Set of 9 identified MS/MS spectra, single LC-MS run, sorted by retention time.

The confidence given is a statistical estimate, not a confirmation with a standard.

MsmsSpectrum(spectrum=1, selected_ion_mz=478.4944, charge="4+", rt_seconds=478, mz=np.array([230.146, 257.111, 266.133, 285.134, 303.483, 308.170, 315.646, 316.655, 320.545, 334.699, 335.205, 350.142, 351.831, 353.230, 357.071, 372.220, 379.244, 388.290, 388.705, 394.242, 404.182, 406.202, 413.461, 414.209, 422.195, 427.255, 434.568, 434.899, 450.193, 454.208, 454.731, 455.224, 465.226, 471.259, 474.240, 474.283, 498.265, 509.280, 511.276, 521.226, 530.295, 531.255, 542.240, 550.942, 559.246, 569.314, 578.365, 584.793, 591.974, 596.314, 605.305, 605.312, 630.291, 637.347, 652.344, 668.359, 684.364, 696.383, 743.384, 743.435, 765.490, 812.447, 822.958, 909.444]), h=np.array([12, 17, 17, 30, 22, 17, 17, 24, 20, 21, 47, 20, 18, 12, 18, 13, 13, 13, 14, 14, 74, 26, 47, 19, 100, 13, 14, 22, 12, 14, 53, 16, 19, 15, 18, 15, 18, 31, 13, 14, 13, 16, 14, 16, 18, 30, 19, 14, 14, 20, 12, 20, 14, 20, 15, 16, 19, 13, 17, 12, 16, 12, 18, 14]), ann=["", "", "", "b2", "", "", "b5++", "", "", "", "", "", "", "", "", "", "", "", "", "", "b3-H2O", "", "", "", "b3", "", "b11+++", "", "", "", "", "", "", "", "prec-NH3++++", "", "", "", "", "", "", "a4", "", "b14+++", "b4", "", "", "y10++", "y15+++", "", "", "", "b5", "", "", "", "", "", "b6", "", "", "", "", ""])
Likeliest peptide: HFHHALPPARHHPDLE
Conf.: 99%
Close rivals: none
Protein: Neurosecretory protein VGF (Vgf, Q0VGU4)

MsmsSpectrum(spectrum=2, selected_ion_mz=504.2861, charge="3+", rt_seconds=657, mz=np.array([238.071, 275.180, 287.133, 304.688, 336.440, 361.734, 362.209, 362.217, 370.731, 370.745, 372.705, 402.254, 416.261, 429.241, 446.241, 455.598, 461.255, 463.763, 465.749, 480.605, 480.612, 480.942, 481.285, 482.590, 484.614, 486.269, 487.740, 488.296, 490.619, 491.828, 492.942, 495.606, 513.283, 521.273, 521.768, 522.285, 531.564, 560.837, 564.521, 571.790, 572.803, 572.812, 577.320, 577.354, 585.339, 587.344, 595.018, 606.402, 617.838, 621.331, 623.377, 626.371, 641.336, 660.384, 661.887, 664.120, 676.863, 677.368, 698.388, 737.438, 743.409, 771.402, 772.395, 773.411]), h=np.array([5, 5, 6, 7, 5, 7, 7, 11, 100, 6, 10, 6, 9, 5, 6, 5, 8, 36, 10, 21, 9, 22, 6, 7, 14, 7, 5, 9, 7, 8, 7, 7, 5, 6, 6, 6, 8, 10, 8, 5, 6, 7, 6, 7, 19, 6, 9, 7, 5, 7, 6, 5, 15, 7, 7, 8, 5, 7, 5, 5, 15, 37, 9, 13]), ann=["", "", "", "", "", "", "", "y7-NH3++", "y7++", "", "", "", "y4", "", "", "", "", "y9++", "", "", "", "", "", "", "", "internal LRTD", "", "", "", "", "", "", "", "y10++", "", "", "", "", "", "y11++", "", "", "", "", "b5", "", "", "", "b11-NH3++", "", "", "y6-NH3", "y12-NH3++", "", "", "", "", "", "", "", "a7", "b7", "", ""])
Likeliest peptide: VLRTDGEPRARLGA
Conf.: 90%
Close rivals: none
Protein: Cholecystokinin (Cck, P09240)

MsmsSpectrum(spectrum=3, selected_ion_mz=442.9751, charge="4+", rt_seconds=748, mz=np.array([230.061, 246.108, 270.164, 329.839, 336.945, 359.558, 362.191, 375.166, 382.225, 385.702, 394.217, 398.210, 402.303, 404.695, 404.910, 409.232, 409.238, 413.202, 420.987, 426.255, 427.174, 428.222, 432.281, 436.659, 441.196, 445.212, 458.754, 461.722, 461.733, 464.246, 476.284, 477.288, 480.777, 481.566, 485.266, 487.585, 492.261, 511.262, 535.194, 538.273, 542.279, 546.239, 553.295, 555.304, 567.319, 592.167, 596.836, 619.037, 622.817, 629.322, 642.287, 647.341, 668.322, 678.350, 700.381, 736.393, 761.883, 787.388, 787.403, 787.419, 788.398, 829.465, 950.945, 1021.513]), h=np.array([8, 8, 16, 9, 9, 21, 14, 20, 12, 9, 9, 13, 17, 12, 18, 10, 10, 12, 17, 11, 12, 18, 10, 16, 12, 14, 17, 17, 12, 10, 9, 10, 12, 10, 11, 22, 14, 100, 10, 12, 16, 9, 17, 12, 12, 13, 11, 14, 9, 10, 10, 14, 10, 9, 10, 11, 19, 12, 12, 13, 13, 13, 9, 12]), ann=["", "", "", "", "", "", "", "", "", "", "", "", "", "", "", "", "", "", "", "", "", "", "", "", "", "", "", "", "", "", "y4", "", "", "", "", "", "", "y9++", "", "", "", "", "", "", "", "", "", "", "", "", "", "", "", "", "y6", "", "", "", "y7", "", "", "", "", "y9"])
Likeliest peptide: AGFNSTGLPHSHSTTRV
Conf.: 90%
Close rivals: none

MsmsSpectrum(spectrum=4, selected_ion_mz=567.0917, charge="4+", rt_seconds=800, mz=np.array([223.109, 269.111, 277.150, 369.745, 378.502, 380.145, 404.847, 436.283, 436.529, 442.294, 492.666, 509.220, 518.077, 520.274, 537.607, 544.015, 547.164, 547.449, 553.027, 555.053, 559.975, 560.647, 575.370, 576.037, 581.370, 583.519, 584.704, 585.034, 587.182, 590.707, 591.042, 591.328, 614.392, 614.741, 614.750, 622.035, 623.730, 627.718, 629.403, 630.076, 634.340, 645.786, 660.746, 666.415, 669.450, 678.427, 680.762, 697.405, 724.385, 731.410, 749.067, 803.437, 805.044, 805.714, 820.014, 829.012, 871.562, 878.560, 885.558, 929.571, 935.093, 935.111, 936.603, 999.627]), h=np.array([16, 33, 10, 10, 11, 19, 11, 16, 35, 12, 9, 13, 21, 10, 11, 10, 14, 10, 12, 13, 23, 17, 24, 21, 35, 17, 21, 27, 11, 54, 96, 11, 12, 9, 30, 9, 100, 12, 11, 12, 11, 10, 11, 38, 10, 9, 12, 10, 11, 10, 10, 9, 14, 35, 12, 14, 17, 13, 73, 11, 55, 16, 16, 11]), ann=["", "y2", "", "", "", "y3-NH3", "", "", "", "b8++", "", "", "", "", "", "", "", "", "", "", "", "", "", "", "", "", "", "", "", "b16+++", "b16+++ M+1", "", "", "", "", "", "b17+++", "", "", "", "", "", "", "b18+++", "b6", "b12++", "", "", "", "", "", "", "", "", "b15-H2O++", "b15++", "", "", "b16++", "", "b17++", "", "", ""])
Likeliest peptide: AKRKGKTLTSKRLTSLVQSY
Conf.: 90%
Close rivals: none
Protein: Regulator of G-protein signaling 7 (Rgs7, O54829)

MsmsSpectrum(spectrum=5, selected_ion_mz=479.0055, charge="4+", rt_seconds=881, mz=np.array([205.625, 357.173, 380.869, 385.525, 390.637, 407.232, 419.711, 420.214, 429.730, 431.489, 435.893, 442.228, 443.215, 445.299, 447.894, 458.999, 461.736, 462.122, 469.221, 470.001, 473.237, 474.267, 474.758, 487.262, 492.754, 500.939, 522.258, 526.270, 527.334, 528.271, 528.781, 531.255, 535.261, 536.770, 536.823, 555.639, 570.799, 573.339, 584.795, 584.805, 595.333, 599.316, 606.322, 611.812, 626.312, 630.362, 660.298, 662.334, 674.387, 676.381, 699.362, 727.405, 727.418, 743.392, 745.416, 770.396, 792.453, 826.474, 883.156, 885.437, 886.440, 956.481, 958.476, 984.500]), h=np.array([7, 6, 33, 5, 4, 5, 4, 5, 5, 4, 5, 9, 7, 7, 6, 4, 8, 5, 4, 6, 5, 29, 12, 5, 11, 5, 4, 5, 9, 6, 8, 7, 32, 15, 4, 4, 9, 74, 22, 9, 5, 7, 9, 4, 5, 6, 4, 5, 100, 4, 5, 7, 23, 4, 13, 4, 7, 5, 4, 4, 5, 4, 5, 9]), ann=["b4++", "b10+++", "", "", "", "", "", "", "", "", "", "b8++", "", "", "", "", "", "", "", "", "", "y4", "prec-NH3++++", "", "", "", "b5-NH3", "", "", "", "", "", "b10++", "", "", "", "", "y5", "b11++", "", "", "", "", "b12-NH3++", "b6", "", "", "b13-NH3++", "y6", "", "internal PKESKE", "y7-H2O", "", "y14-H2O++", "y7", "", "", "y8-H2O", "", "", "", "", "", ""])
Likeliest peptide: PSPKESKEADVATVRLGE
Conf.: 90%
Close rivals: none
Protein: Secretogranin-1 (Chgb, P16014)

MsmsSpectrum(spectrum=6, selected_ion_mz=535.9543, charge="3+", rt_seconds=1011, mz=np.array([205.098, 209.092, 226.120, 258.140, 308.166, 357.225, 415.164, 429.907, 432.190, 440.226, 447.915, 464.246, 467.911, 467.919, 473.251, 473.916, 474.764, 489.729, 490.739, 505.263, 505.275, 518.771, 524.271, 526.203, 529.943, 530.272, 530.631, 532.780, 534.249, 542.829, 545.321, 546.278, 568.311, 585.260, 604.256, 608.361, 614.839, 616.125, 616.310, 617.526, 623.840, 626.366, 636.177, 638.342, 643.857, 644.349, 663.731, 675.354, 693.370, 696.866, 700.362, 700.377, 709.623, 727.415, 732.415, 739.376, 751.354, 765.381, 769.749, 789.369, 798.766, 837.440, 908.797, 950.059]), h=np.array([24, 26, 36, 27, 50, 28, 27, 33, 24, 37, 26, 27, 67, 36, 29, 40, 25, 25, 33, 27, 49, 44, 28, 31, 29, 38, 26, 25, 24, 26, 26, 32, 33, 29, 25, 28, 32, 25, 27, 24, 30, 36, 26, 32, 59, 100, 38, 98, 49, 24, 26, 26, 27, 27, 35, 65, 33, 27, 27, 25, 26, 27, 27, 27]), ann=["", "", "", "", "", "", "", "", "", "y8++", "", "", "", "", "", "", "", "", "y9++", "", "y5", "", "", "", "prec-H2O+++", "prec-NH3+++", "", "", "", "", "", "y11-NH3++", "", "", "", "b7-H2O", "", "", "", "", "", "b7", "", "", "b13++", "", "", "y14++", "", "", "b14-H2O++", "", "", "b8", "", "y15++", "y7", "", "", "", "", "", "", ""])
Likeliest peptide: KQALGGATKDMGKMLG
Conf.: 90%
Close rivals: none

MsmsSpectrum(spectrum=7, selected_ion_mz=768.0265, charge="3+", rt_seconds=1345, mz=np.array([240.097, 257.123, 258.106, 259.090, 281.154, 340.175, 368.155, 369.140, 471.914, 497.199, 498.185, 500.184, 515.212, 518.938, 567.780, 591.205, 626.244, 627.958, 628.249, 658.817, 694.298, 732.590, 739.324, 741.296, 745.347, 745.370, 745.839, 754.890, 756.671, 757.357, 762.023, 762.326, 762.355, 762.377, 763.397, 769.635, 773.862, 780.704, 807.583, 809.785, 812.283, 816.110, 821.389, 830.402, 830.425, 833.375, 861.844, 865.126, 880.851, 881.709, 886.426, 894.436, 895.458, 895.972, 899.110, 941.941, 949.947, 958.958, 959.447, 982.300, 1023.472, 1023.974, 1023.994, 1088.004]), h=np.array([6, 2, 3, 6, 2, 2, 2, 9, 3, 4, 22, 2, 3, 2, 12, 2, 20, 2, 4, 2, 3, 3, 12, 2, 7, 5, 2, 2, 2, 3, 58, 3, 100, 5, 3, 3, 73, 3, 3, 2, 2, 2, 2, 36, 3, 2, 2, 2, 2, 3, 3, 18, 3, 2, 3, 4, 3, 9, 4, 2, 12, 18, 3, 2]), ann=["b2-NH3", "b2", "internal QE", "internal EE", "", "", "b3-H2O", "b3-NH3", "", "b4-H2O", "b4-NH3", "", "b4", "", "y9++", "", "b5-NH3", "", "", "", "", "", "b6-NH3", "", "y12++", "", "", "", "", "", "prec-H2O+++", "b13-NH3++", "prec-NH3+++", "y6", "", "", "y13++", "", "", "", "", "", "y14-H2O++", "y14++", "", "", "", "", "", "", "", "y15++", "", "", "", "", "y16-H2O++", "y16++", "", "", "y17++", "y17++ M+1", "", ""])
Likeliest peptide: QQEEQLGPEESREEVRFPD
Conf.: 90%
Close rivals: none
Protein: Secretogranin-1 (Chgb, P16014)

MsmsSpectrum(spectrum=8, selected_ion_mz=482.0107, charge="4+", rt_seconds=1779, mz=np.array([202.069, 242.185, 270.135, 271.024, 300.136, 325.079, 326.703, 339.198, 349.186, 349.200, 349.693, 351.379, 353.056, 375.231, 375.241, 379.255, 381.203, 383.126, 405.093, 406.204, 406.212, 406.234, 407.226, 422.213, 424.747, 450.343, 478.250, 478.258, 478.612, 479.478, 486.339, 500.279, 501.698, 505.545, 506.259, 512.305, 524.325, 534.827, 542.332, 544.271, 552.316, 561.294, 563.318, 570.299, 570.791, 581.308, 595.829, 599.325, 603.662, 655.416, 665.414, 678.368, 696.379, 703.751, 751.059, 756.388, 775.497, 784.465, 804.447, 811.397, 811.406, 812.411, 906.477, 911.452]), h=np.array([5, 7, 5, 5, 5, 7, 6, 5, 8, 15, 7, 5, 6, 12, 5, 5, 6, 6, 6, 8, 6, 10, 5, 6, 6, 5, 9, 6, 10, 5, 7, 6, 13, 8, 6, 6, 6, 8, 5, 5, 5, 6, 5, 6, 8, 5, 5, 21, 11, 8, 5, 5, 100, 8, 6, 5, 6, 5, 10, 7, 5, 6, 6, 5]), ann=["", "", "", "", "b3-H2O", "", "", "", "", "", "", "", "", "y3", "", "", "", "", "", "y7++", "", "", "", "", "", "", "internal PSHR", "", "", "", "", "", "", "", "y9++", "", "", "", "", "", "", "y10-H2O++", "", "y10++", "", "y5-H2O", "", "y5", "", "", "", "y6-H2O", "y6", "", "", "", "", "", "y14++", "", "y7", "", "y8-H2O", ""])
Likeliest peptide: MSVLKNLQSLDPSHRIS
Conf.: 90%
Close rivals: none
Protein: Cholecystokinin (Cck, P09240)

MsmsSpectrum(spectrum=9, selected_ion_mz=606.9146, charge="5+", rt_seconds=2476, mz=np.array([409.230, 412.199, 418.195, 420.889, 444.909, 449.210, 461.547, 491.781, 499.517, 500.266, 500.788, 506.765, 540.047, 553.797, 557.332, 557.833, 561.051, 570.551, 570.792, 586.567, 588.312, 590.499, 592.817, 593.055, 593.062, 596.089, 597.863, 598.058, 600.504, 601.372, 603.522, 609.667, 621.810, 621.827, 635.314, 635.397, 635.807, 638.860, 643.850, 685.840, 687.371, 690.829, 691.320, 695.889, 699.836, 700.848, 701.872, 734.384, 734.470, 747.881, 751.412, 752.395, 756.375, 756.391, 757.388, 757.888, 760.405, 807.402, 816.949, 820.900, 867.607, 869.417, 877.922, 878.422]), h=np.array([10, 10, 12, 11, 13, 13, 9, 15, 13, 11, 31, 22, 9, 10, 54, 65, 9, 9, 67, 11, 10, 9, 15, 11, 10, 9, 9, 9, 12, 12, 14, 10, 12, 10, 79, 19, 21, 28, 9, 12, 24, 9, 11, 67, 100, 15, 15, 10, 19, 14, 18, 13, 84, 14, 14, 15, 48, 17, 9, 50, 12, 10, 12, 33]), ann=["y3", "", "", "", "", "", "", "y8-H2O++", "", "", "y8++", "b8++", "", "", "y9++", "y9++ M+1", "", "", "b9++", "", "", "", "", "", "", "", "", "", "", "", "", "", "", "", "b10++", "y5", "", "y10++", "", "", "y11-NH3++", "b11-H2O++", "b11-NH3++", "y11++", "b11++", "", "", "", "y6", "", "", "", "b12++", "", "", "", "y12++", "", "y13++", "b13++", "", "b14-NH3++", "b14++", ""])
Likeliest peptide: AEERRLQEQEELENYIEHVLLHRP
Conf.: 99%
Close rivals: none
Protein: Neurosecretory protein VGF (Vgf, Q0VGU4)

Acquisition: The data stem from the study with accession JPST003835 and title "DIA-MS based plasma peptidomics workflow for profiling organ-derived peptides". The sample was taken from Mus musculus. The study builds a DIA-MS peptidomics workflow for mouse plasma, using organ-derived peptides to make empirical spectral libraries. Peptide extracts from plasma and eleven organs were acquired by DDA and DIA, used to build libraries, and then applied to plasma DIA data. The sample: material: hippocampus; extract: endogenous peptide extract. Proteolytic digestion was not part of the sample preparation. Which instrument? timsTOF HT.